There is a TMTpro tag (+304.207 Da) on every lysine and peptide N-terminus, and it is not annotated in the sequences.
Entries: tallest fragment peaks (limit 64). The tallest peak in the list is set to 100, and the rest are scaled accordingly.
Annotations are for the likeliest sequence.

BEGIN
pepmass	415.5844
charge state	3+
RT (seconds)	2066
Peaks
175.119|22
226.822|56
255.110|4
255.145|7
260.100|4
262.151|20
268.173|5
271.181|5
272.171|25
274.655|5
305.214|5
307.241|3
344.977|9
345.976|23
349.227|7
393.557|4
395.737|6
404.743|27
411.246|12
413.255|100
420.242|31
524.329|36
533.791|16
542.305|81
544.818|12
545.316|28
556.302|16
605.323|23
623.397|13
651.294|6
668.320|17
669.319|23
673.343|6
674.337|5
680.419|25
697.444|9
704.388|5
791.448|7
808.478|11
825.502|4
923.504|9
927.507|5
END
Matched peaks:
* 175.119 = y1
* 272.171 = y2
* 271.181 = y4 2+
* 697.444 = y6
* 349.227 = y6 2+
* 825.502 = y7
* 413.255 = y7 2+
* 420.242 = b1
* 605.323 = b3
* 704.388 = b4
* 255.145 = y2-NH3
* 411.246 = y3-NH3
* 524.329 = y4-NH3
* 623.397 = y5-NH3
* 680.419 = y6-NH3
* 808.478 = y7-NH3
* 404.743 = y7-NH3 2+
* 305.214 = intact tag
Likeliest peptide: DQGVLRPR
P(correct): 99%
Formula: C47[13C]7H94N16[15N]2O15
Explained intensity: 50%
Organism: Bdellovibrio bacteriovorus

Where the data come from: Taxon: Bdellovibrio bacteriovorus HD100. Conditions of this sample: strain: HD100 and K-12 MG1655; material: cell pellet; genotype: wild type; medium: Ca/HEPES buffer. Proteins were cut into peptides with trypsin. Which instrument? Orbitrap Fusion Lumos.